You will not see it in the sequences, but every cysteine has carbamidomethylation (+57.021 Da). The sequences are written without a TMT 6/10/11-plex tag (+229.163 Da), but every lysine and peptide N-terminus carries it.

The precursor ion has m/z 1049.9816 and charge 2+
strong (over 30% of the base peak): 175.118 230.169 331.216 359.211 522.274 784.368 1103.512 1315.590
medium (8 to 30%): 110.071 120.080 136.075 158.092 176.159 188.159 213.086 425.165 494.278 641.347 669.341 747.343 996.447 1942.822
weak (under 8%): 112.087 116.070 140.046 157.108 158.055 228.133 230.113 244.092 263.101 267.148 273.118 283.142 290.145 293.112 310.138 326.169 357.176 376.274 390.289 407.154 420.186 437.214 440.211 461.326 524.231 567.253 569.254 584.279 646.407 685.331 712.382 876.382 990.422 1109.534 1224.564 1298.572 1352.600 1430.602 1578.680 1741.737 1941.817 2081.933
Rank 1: EYFDPDLNEYFFDR, probability 99%
Precursor error: -1.7 ppm | Explained intensity: 83% | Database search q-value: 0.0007 | Order not fixed by the main ion series: P5-D6
Fragment assignments: 112.087 Imm-R-NH3, 120.080 Imm-F, 136.075 Imm-Y, 157.108 y1-H2O, 158.092 y1-NH3, 175.118 y1, 213.086 int. DP, 228.133 int. LN, 230.169 whole tag, 244.092 int. NE, 263.101 int. FD, 273.118 y2-NH3, 290.145 y2, 293.112 int. EY, 326.169 int. PDL, 331.216 a1, 357.176 int. LNE, 359.211 b1, 407.154 int. NEY, 420.186 y3-NH3, 437.214 y3, 440.211 int. PDLN, 494.278 a2, 522.274 b2, 567.253 y4-NH3, 569.254 int. PDLNE, 584.279 y4, 641.347 a3, 669.341 b3, 747.343 y5, 784.368 b4, 876.382 y6, 990.422 y7, 996.447 b6, 1103.512 y8, 1109.534 b7, 1298.572 y10-NH3, 1315.590 y10

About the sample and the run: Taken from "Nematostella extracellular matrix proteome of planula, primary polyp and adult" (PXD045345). The sample was sourced from Nematostella vectensis. The protein sample was treated with trypsin for digestion. Acquisition instrument: Q Exactive.